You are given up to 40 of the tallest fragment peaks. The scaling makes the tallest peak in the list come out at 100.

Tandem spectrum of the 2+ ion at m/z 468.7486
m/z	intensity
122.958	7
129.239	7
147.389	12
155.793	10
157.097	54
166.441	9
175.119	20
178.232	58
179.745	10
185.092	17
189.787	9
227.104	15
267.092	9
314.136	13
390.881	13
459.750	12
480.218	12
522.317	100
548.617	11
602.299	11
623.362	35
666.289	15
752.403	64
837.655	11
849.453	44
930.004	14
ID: SPETPLHR - almost certain, 99%
Molecular formula: C40H65N13O13 | Intensity explained: 63% | Backbone bonds with an ion: 5 of 7 | Neutral mass: 935.483 Da | Order taken from the database: P5-H7
Fragment assignments:
* 157.097 = a2
* 175.119 = y1
* 185.092 = b2
* 227.104 = PE internal
* 314.136 = b3
* 459.750 = p-H2O(2+)
* 522.317 = y4
* 623.362 = y5
* 752.403 = y6
* 849.453 = y7

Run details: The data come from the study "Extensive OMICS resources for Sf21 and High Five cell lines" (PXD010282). Species listed for the study: Spodoptera frugiperda and Trichoplusia ni. Experimental condition: strain: High Five; material: cells; extract: tryptic peptides, high pH reversed-phase prefractionated; method: MaxQuant Andromeda peak list, HCD FTMS. Peptides were produced with trypsin as the protease. These are deconvoluted peaks, so an ion of higher charge, the precursor included, can appear at its 1+ m/z.